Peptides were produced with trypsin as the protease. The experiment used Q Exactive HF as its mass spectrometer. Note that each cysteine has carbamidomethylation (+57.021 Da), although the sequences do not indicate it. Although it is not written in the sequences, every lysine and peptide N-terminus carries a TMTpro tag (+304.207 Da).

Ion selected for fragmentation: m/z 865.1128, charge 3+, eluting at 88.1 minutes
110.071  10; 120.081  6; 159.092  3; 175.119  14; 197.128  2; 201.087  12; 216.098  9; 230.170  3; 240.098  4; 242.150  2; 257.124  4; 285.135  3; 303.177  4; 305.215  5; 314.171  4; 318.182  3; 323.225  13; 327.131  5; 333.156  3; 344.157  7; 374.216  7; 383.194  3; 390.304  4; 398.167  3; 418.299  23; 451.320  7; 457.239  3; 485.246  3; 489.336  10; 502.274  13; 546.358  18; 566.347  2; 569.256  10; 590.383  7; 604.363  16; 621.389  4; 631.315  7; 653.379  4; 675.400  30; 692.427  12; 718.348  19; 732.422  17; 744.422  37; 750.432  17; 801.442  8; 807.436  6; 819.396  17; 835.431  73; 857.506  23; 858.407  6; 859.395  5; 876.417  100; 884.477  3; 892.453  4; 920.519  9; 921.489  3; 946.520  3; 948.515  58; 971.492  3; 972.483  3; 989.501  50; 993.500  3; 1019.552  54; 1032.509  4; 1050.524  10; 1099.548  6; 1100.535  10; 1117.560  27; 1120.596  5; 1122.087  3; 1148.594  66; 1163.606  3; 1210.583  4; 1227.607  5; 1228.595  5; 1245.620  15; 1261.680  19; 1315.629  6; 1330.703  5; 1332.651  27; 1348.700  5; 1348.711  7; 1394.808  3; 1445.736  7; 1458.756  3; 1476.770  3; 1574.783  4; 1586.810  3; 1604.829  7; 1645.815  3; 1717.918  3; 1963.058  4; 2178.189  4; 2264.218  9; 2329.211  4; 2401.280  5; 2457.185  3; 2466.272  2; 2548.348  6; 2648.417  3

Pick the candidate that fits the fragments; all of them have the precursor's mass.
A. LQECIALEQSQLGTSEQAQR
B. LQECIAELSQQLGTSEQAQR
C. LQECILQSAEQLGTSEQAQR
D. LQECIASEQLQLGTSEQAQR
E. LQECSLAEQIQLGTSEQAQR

Best fit: B

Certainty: 99%
Peak identities: y1 at 175.119, y2 at 303.177, y3 at 374.216, y4 at 502.274, y5 at 631.315, y6 at 718.348, y7 at 819.396, y8 at 876.417, y9 at 989.501, y10 at 1117.560, y11 at 1245.620, y12 at 1332.651, y13 at 1445.736, y14 at 1574.783, y15 at 1645.815, b1 at 418.299, b2 at 546.358, b3 at 675.400, b4 at 835.431, b5 at 948.515, b6 at 1019.552, b7 at 1148.594, b8 at 1261.680, b9 at 1348.711, b10 at 1476.770, b11 at 1604.829, b12 at 1717.918, y4-NH3 at 485.246, y8-H2O at 858.407, y8-NH3 at 859.395, y9-H2O at 971.492, y9-NH3 at 972.483, y10-H2O at 1099.548, y10-NH3 at 1100.535, y11-H2O at 1227.607, y11-NH3 at 1228.595, y12-NH3 at 1315.629, b9-H2O at 1330.703, b10-H2O at 1458.756, b11-H2O at 1586.810, a1 at 390.304, a4 at 807.436, a5 at 920.519, a7 at 1120.596, internal AE at 201.087, internal SQ at 216.098, internal QL at 242.150, internal QQ at 257.124, internal IAE at 314.171, internal SQQ at 344.157, internal LSQQ at 457.239, intact tag at 305.215